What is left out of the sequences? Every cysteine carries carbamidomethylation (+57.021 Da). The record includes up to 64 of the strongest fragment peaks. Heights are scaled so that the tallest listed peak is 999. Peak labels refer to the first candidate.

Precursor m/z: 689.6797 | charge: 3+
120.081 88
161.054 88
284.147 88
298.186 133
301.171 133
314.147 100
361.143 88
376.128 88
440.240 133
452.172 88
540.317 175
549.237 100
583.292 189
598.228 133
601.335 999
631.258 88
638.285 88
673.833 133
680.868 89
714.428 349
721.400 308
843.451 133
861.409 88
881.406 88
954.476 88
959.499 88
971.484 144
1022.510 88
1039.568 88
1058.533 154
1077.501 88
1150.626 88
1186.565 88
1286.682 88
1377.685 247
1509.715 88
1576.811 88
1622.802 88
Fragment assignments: 601.335 (y6); 301.171 (y6(2+)); 714.428 (y7); 843.451 (y8); 1058.533 (y10); 673.833 (y12(2+)); 1509.715 (y13); 1622.802 (y14); 721.400 (b6); 881.406 (b7); 954.476 (y9-17); 314.147 (b3-18); 540.317 (b5-18); 120.081 (imm. F)
Proposed sequence: FSPLLYCQSQELPNGSVK, 90%
Molecular formula: C92H143N23O29S; Intensity explained: 53%; Bonds covered: 8 of 17; Protein match: Na(+)/H(+) exchange regulatory cofactor NHE-RF3 (Pdzk1, Q9JIL4); Location: 333-350; Taxon: Mus musculus

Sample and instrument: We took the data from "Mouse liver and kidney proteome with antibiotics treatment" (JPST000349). The biological source of the sample is Mus musculus. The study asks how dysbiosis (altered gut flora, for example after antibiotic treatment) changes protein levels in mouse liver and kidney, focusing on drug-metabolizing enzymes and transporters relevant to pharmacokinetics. Digested with trypsin. Measured on TripleTOF 5600.